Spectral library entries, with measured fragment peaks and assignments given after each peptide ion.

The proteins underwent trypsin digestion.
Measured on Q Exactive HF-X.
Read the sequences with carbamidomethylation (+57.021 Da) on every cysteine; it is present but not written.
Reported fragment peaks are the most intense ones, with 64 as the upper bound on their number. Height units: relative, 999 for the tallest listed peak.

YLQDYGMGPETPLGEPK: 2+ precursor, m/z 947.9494
- 1024.523:999 = y10
- 640.364:907 = y6
- 136.075:894 = Y immonium
- 249.158:799 = a2
- 244.164:637 = y2
- 1212.583:559 = y12
- 244.091:450 = internal-QD
- 967.504:444 = y9
- 101.071:377 = Q immonium
- 397.205:304 = internal-PLGE
- 741.412:299 = y7
- 277.153:297 = b2
- 357.175:243 = internal-LQD
- 430.228:241 = y4
- 520.237:239 = b4
- 1375.647:220 = y13
- 447.149:204
- 1155.563:204 = y11
- 209.665:195
- 129.101:185 = y1-H2O
- 1491.671:180
- 407.151:169 = internal-QDY
- 781.373:159
- 1490.683:157 = y14
- 405.212:151 = b3
- 242.148:141 = internal-LQ
- 159.091:135
- 1156.551:124
- 1214.573:117
- 969.441:114
- 442.158:110
- 693.333:110
- 147.112:105 = y1
- 655.307:99
- 355.196:97 = y3-H2O
- 279.097:96 = internal-DY
- 498.252:94
- 763.356:90
- 226.154:90 = y2-H2O
- 390.128:90
- 385.167:89 = internal-GPET
- 888.277:88
- 336.117:84 = internal-DYG
- 724.341:84
- 227.065:82
- 622.352:81 = y6-H2O
- 951.409:78
- 782.366:77
- 800.859:75 = y15-H2O^2+
- 369.211:74 = internal-TPLG
- 226.081:73
- 328.150:71 = internal-PET
- 116.052:67
- 821.394:63
- 1024.763:63
- 558.252:63
- 578.189:62
- 573.235:61
- 211.142:59 = internal-PL
- 638.283:58
- 395.191:58
- 120.081:58
- 284.124:58 = internal-GPE
- 155.080:57 = internal-GP
Confidence in the match: firm, 99%

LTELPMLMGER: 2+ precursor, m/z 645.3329
- 186.086:999
- 833.395:921 = y7
- 120.080:619
- 890.489:426
- 326.169:425 = b3-H2O
- 197.127:412 = b2-H2O
- 285.154:338
- 175.118:312 = y1
- 1003.570:294
- 129.102:245
- 762.429:238
- 215.138:215 = b2
- 344.179:192 = b3
- 147.112:186
- 262.117:183
- 889.485:176
- 761.422:160
- 1075.512:158 = y9
- 115.086:154
- 187.143:152 = a2
- 169.060:147
- 416.285:139
- 217.096:121
- 417.200:120 = y7^2+
- 291.960:117
- 102.055:112 = E immonium
- 946.476:105 = y8
- 231.096:104
- 715.443:100
- 240.133:97
- 158.091:91 = y1-NH3
- 260.196:90
- 361.191:90
- 136.075:85
- 1002.555:82
- 529.364:79
- 205.940:78
- 130.085:77
- 141.065:75
- 245.091:75
- 185.164:74
- 257.159:72
- 159.091:71
- 342.181:70 = internal-LPM
- 736.339:68 = y6
- 674.395:65
- 872.467:64
- 605.300:62 = y5
- 1060.656:62
- 130.064:61
- 242.148:60
- 201.123:59
- 169.133:56
- 1176.557:55 = y10
- 474.277:54
- 1103.640:51
- 957.540:51
- 492.223:49 = y4
- 1029.575:49
- 1028.576:49
- 152.107:47
- 101.071:47
- 183.148:46
- 142.122:45
Confidence in the match: firm, 99%

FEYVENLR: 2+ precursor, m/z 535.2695
- 299.060:999
- 120.080:335 = F immonium
- 415.035:308
- 167.055:199
- 281.050:174
- 359.027:135
- 149.044:130
- 344.975:113
- 793.417:111 = y6
- 249.122:107 = a2
- 239.094:88
- 175.118:67 = y1
- 277.117:61 = b2
- 136.075:60 = Y immonium
- 223.062:56
- 531.286:52 = y4
- 630.353:51 = y5
- 765.398:44
- 755.380:38
- 115.086:37
- 221.083:36
- 263.101:36
- 503.108:34
- 235.107:34
- 884.411:33
- 110.071:27
- 922.456:25 = y7
- 618.317:25
- 225.042:24
- 334.138:23
- 228.135:22
- 402.242:22 = y3
- 191.117:20
- 383.206:20
- 143.081:18
- 129.102:17
- 186.091:16
- 219.112:16
- 235.144:16
- 983.480:15
- 341.017:15
- 601.296:14
- 490.259:14
- 102.055:14 = E immonium
- 143.117:14
- 492.248:13
- 378.193:13
- 297.080:13
- 155.080:12
- 527.766:12
- 147.113:12
- 283.030:12
- 171.112:11
- 743.439:11
- 1054.520:11
- 158.092:11 = y1-NH3
- 185.163:10
- 845.455:10
- 199.181:10
- 619.310:10
- 249.094:10
Confidence in the match: firm, 99%

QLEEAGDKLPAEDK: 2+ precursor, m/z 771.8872
- 559.268:999 = y5
- 763.371:576 = p-NH3^2+
- 214.154:405 = a2
- 239.093:392
- 210.073:299
- 262.138:294 = y2
- 972.493:284 = y9
- 129.102:282 = y1-H2O
- 197.128:278
- 225.042:269
- 762.875:260 = p-H2O^2+
- 299.059:238
- 147.112:235 = y1
- 1301.597:206 = y12
- 242.149:203 = b2
- 1043.524:187 = y10
- 599.313:155
- 130.085:153 = y1-NH3
- 102.055:150 = E immonium
- 672.352:148 = y6
- 259.090:142 = internal-EE
- 224.139:139 = b2-H2O
- 967.463:139 = b9-NH3
- 167.055:129
- 225.122:119 = b2-NH3
- 295.102:117
- 413.166:114 = internal-PAED
- 221.084:110
- 541.260:110 = y5-H2O
- 483.205:110 = b4-NH3
- 196.143:109
- 282.180:106 = internal-LPA
- 354.163:104 = b3-NH3
- 391.179:100 = y3
- 136.075:94
- 1044.540:94
- 200.102:93
- 522.269:93 = y10^2+
- 482.222:93 = b4-H2O
- 353.179:91 = b3-H2O
- 175.118:88
- 298.140:85 = internal-PAE
- 1302.634:82
- 949.465:81
- 966.483:80 = b9-H2O
- 462.217:78 = y4
- 101.070:76 = a1
- 241.083:76
- 369.122:75
- 371.189:74 = b3
- 169.096:73 = internal-PA
- 313.112:70
- 614.307:69
- 800.444:69 = y7
- 984.499:68 = b9
- 110.071:67
- 690.320:65 = b13-NH3^2+
- 301.148:65 = internal-GDK
- 725.307:64 = b7-H2O
- 948.480:62
- 1172.550:60
- 915.463:60 = y8
- 149.044:59
- 814.367:59
Confidence in the match: firm, 99%

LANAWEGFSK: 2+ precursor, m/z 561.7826
- 157.133:999 = a2
- 438.233:708 = y4
- 185.128:645 = b2
- 753.353:591 = y6
- 938.433:501 = y8
- 567.276:498 = y5
- 159.091:475 = W immonium
- 824.388:311 = y7
- 234.144:286 = y2
- 1009.466:271 = y9
- 299.170:266 = b3
- 158.092:230 = internal-AN-CO
- 186.086:225 = internal-AN
- 381.211:158 = y3
- 549.261:151 = y5-H2O
- 129.102:142 = y1-H2O
- 921.402:124 = y8-NH3
- 209.718:122
- 992.441:115 = y9-NH3
- 147.112:113 = y1
- 316.127:108 = internal-WE
- 372.163:105 = internal-NAW
- 130.065:98
- 141.065:92
- 398.181:89
- 373.148:87 = internal-WEG
- 257.123:86 = internal-ANA
- 120.080:86 = F immonium
- 216.134:82 = y2-H2O
- 175.118:74
- 993.432:69
- 736.327:68 = y6-NH3
- 169.060:67
- 132.080:64
- 110.071:61
- 170.060:59
- 834.377:59
- 370.207:59 = b4
- 288.134:55 = internal-WE-CO
- 492.220:54
- 130.086:54 = y1-NH3
- 1020.439:50
- 501.207:50 = internal-NAWE
- 342.208:46
- 444.185:44 = internal-AWEG
- 258.159:43
- 171.148:41
- 292.129:41 = internal-GFS
- 688.268:39
- 368.668:39 = y6-NH3^2+
- 355.137:37 = internal-WEG-H2O
- 230.129:36
- 735.338:35 = y6-H2O
- 660.275:33
- 567.181:33
- 720.363:33
- 334.138:32 = internal-EGF
- 211.143:32
- 558.226:32
- 325.188:31
- 569.272:30
- 683.994:30
- 241.133:30
- 159.076:30
Confidence in the match: firm, 99%

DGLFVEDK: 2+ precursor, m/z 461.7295
- 359.026:999
- 429.087:253
- 341.016:132
- 167.054:106
- 637.316:90 = y5
- 120.080:79 = F immonium
- 262.138:68 = y2
- 373.170:58 = y3-H2O
- 490.247:58 = y4
- 149.044:56
- 391.180:42 = y3
- 219.148:38
- 225.042:37
- 147.112:35 = y1
- 374.256:31
- 129.102:30 = y1-H2O
- 286.138:26 = b3
- 247.143:25
- 173.055:24 = b2
- 223.063:23
- 130.086:23 = y1-NH3
- 143.117:19
- 133.085:19
- 445.119:19
- 175.118:17
- 342.994:17
- 258.143:16 = a3
- 145.060:15 = a2
- 127.050:14
- 240.133:13
- 136.075:12
- 726.447:12
- 472.285:11
- 672.401:11
- 171.112:10
- 233.164:10
Confidence in the match: firm, 99%